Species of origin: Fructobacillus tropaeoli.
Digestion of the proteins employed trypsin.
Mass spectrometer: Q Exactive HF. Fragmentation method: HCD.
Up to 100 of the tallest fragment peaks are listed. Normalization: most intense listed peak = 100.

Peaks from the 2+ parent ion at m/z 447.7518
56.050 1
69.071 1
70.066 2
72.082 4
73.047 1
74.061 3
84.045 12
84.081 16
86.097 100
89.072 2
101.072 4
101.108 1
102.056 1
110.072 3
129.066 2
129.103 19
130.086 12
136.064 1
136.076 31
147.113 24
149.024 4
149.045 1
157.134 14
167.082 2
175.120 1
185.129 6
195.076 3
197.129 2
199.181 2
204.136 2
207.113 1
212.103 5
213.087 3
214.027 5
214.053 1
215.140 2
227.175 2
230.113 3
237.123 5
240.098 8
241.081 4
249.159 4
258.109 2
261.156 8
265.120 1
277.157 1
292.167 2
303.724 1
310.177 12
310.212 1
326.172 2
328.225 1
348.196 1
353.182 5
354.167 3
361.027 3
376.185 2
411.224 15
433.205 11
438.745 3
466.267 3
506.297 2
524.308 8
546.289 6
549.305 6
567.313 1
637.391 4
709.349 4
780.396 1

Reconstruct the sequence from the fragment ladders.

Since the precursor at m/z 447.7518 has charge 2+, its neutral mass is 893.489 Da.

y series, C-terminal end first, starting from the mass of water plus a proton (19.018):
y1 147.113: +128.095 = K
y2 310.177: +163.064 = Y
y3 411.224: +101.047 = T
y4 524.308: +113.084 = L/I
y5 637.391: +113.083 = L/I
Final y -> MH+: 257.11 = a gap consistent with A + W, or E + Q

What the steps support is {257.11}LLTYK; they leave the rest open. I and L are not distinguished.

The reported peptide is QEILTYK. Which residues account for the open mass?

The gap of 257.11 is QE, calculated 257.101.
Calculated mass 893.486 Da; observed 893.489 Da.

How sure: 99%
Explained peaks:
- 147.113: y1
- 310.177: y2
- 411.224: y3
- 524.308: y4
- 637.391: y5
- 258.109: b2
- 129.103: y1-H2O
- 130.086: y1-NH3
- 292.167: y2-H2O
- 506.297: y4-H2O
- 240.098: b2-H2O
- 241.081: b2-NH3
- 353.182: b3-H2O
- 354.167: b3-NH3
- 466.267: b4-H2O
- 567.313: b5-H2O
- 101.072: a1
- 230.113: a2
- 438.745: precursor-H2O++
- 197.129: int LT-H2O
- 199.181: int IL-CO
- 215.140: int LT
- 227.175: int IL
- 237.123: int TY-CO
- 265.120: int TY
- 310.212: int ILT-H2O
- 328.225: int ILT
- 74.061: immonium T
- 84.045: immonium E-H2O
- 84.081: immonium K-NH3
- 86.097: immonium L/I
- 101.108: immonium K
- 102.056: immonium E
- 136.076: immonium Y